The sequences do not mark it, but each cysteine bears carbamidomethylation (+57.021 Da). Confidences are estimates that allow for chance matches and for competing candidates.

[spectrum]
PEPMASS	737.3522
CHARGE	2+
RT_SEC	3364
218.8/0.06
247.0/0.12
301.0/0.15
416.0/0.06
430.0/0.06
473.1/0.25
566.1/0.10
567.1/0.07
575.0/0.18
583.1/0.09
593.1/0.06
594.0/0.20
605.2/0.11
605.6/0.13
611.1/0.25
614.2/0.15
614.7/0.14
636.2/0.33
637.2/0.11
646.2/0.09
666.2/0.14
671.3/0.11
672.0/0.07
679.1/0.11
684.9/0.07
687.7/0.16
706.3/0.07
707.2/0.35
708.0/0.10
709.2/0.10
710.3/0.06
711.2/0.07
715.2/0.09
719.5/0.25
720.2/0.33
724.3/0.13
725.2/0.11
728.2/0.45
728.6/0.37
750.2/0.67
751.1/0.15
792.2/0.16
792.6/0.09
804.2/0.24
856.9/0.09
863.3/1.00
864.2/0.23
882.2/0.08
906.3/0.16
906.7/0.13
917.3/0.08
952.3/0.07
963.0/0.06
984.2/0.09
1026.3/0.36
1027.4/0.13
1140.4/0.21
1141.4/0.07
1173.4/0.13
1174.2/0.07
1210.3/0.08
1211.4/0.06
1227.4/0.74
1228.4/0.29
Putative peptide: VFSNYLNYGDGPK (99%)
Elemental formula: C68H96N16O21
Calculated mass: 1472.6936 Da
Precursor mass error: -2.5 ppm
Share of listed intensity explained: 65%
Neutral mass: 1472.690 Da
Fragment ions: 301.0 = y3 | 416.0 = y4 | 473.1 = y5 | 636.2 = y6 | 750.2 = y7 | 863.3 = y8 | 1026.3 = y9 | 1140.4 = y10 | 1227.4 = y11 | 614.2 = y11^2+ | 687.7 = y12^2+ | 247.0 = b2 | 611.1 = b5 | 724.3 = b6 | 1173.4 = b10 | 1210.3 = y11-NH3 | 430.0 = b4-H2O | 593.1 = b5-H2O | 594.0 = b5-NH3 | 706.3 = b6-H2O | 707.2 = b6-NH3 | 984.2 = b8-NH3 | 583.1 = a5 | 728.2 = prec-H2O^2+ | 637.2 = y6 isotope | 708.0 = b6-NH3 isotope | 751.1 = y7 isotope | 864.2 = y8 isotope | 1027.4 = y9 isotope | 1141.4 = y10 isotope | 1174.2 = b10 isotope | 1211.4 = y11-NH3 isotope | 1228.4 = y11 isotope

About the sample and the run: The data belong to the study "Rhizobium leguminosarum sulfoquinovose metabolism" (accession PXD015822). Sample from Rhizobium cf. leguminosarum. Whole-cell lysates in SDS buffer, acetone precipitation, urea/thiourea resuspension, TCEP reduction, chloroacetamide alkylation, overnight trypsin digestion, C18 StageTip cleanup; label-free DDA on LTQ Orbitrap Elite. The sample: material: whole cell lysate; treatment: sulfoquinovose. Proteolytic enzyme: trypsin. MS2 spectra: CID, acquired on LTQ Orbitrap Elite. MS2 resolution: low (0.5 m/z tolerance).